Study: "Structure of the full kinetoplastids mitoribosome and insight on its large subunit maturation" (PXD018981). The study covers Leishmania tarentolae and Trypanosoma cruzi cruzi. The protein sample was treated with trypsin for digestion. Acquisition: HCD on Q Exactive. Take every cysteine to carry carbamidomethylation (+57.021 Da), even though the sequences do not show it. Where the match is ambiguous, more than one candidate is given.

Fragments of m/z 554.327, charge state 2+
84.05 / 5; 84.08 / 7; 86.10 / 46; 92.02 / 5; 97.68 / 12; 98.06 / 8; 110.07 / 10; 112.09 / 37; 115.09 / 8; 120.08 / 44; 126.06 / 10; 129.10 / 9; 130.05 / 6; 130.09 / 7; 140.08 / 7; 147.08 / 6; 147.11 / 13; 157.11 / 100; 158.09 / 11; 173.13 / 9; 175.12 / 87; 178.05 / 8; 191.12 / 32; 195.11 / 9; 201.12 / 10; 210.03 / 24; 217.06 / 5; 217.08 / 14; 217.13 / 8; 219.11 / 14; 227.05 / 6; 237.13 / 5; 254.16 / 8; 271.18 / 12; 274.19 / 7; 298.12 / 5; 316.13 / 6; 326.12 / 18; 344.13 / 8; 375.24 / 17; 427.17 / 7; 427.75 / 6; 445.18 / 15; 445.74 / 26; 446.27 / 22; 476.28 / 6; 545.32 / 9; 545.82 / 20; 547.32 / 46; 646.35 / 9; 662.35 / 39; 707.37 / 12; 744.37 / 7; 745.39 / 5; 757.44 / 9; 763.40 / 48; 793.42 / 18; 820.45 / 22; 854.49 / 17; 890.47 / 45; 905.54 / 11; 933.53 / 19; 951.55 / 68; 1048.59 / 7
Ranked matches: {"RPPPMGALLR": "99%"}
Modified residues: none; Molecular formula: C49H86N16O11S; Share of listed intensity explained: 44%; Backbone bonds with an ion: 6 of 9; Observed mass: 1106.639 Da
Peak labels: 175.12: y1, 757.44: y7, 854.49: y8, 427.75: y8^2, 951.55: y9, 476.28: y9^2, 254.16: b2, 707.37: b7, 820.45: b8, 933.53: b9, 157.11: y1-H2O, 158.09: y1-NH3, 271.18: y2-NH3, 237.13: b2-NH3, 905.54: a9, 545.32: parent-H2O^2, 545.82: parent-NH3^2, 86.10: imm(L/I), 112.09: imm(R-NH3)